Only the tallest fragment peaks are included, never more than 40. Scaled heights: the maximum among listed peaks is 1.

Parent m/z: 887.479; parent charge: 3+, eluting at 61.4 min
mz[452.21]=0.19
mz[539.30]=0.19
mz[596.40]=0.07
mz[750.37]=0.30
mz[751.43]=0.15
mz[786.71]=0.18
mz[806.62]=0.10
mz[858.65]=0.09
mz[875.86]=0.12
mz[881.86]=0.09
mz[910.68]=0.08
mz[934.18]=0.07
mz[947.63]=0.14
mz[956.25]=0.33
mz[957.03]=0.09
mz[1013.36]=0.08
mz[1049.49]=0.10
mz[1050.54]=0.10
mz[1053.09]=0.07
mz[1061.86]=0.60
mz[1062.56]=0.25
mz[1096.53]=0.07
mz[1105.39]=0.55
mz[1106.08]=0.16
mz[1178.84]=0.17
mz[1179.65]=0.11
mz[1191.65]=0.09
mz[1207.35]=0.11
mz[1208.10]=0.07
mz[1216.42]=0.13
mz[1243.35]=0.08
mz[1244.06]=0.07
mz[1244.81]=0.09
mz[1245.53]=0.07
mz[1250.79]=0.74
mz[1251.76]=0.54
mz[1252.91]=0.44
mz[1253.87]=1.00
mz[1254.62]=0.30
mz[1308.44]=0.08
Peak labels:
y9 1049.49
y17^2+ 956.25
y18^2+ 1013.36
y19^2+ 1061.86
y20^2+ 1105.39
b1 452.21
b2 539.30
b4 750.37
b12^2+ 806.62
b20^2+ 1244.06
parent-H2O^3+ 881.86
b4 isotope 751.43
Peptide matches:
1. [TMTpro]-FSPNPPQQGAVR[Dimethyl]PQTLNFSSR (long shot)

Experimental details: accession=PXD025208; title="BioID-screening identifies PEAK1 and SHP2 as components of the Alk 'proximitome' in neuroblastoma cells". Origin (species): Homo sapiens. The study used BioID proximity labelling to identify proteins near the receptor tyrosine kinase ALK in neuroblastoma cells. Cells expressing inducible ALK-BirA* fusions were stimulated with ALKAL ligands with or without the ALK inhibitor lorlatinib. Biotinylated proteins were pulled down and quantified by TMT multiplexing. Sample conditions: strain: neuroblastoma cell line expressing inducible ALK-BirA*; material: cells; extract: streptavidin pull-down of biotinylated proteins. Proteolysis: trypsin. The measurements used Orbitrap Fusion Lumos as the mass spectrometer and CID for fragmentation. Fragments were measured at unit resolution, so match them within 0.5 m/z.